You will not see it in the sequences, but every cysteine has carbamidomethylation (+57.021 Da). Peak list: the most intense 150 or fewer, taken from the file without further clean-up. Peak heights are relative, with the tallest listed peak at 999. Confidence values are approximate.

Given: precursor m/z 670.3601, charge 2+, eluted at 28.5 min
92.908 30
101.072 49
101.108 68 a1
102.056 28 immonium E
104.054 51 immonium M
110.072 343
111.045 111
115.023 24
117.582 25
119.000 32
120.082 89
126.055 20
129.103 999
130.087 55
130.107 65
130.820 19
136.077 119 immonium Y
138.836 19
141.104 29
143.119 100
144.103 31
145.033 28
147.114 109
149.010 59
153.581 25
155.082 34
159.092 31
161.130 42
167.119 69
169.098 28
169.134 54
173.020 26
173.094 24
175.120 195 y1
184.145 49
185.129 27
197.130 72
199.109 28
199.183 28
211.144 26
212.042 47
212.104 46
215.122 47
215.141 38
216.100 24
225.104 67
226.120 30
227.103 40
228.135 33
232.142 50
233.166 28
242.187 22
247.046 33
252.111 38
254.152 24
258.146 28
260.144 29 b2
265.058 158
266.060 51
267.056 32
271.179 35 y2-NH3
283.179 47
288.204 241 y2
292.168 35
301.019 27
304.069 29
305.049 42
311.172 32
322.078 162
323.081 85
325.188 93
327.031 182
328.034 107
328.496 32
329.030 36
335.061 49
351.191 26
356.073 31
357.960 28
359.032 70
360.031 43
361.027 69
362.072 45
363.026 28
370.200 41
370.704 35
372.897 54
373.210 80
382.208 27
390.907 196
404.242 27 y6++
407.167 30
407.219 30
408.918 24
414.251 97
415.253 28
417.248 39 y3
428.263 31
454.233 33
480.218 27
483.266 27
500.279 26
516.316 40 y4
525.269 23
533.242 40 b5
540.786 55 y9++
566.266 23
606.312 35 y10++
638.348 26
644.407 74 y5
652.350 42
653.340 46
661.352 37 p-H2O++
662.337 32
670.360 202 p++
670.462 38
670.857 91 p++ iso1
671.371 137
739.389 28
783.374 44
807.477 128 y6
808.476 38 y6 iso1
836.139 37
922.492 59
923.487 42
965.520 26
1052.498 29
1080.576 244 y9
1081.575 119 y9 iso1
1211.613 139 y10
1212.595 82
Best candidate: KMGTDYKVEIR - 99%
Formula: C58H98N16O18S
Theoretical neutral mass: 1338.6966 Da
Matched intensity: 24%
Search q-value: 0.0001
Species: Kuenenia stuttgartiensis
Precursor neutral mass: 1338.706 Da

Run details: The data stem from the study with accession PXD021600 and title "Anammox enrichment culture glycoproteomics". Organisms in this study: Candidatus Kuenenia stuttgartensis and Candidatus Brocadia sapporoensis. Sample details: material: enrichment culture biomass. Peptides were generated by digestion with trypsin. Run on Q Exactive, fragmented with HCD.